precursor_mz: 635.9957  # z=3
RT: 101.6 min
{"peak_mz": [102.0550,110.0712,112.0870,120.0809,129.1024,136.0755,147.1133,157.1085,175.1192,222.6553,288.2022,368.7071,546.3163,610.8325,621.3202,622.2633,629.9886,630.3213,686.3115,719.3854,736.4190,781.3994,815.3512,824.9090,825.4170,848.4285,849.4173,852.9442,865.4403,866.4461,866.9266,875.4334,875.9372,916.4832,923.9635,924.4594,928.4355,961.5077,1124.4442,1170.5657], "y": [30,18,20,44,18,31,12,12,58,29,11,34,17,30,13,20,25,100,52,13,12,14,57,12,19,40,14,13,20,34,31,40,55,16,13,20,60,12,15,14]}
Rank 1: RTSPEDELIEYELRR
Probability: 99%
PTMs: none | Formula: C81H132N24O29 | Calculated monoisotopic mass: 1904.9592 Da | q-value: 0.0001 | Organism: Saccharomyces cerevisiae | Observed mass: 1904.965 Da | Residues the ladder does not order: P4-D6, Y11-E12, L13-R14
Fragment matches: 102.0550 [Imm-E], 112.0870 [Imm-R-NH3], 136.0755 [Imm-Y], 157.1085 [y1-H2O], 175.1192 [y1], 222.6553 [y3++], 368.7071 [y5++], 546.3163 [y8++], 610.8325 [y9++], 629.9886 [prec-H2O+++], 630.3213 [prec-NH3+++], 686.3115 [b6], 719.3854 [y5-NH3], 736.4190 [y5], 781.3994 [y12++], 815.3512 [b7], 824.9090 [y13++], 825.4170 [y13++ isotope], 848.4285 [y6-NH3], 865.4403 [y6], 866.4461 [b14++], 866.9266 [y14-NH3++], 875.4334 [y14++], 875.9372 [y14++ isotope], 928.4355 [b8], 961.5077 [y7-NH3], 1170.5657 [b10]

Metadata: The specimen is from Saccharomyces cerevisiae. Sample details: material: mitochondria. Proteins were cut into peptides with trypsin. The mass spectrometer was Orbitrap Exploris 480.